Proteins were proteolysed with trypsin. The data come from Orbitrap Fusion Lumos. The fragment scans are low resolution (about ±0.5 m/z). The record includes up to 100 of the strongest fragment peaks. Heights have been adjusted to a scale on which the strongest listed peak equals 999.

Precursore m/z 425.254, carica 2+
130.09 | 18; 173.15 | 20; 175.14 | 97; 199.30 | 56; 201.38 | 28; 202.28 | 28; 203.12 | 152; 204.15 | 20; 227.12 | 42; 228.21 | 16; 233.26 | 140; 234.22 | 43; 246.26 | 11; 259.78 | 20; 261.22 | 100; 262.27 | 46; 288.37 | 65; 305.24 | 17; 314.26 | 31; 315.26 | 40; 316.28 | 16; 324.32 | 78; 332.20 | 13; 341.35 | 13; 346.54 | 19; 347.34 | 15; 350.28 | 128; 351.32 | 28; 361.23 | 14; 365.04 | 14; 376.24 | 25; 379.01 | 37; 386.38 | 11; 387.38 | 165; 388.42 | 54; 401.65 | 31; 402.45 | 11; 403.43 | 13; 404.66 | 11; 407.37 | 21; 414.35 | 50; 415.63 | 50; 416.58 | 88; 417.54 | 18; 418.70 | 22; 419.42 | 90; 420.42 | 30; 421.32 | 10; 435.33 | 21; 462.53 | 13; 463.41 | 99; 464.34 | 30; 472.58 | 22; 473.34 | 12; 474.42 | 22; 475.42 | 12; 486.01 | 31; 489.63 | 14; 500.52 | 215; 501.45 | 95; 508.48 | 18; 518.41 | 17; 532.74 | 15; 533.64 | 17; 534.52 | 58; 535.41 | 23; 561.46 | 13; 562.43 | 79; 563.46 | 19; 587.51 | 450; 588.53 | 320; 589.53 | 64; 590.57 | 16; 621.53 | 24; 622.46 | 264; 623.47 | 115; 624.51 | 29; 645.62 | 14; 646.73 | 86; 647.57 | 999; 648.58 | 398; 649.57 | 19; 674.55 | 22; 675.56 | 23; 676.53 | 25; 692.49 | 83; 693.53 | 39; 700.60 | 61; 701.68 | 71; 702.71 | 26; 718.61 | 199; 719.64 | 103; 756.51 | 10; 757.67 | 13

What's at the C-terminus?
The residue is arginine (R).

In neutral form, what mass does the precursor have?
Using (m/z − 1.00728) × 2, the mass is 848.493 Da.

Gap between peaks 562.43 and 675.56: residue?
Gap of 113.13 observed, consistent with residue mass 113.08 for leucine or isoleucine (L/I).

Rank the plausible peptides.
MAFLVLR (99%)

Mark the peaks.
* 175.14 = a2 or y1
* 203.12 = b2
* 288.37 = y2
* 350.28 = b3
* 351.32 = b3 iso1
* 387.38 = y3
* 388.42 = y3 iso1
* 416.58 = p-18^2
* 435.33 = a4
* 463.41 = b4
* 464.34 = b4 iso1
* 500.52 = y4
* 501.45 = y4 iso1
* 562.43 = b5
* 563.46 = b5 iso1
* 647.57 = y5
* 648.58 = y5 iso1
* 675.56 = b6
* 700.60 = y6-18
* 718.61 = y6
* 719.64 = y6 iso1

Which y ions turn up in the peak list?
y2, y3, y4, y5 and y6.

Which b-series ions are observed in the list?
b2, b3, b4, b5 and b6.

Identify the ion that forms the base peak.
m/z 647.57 is identified as y5, representing the last 5 residues (FLVLR), charge 1+.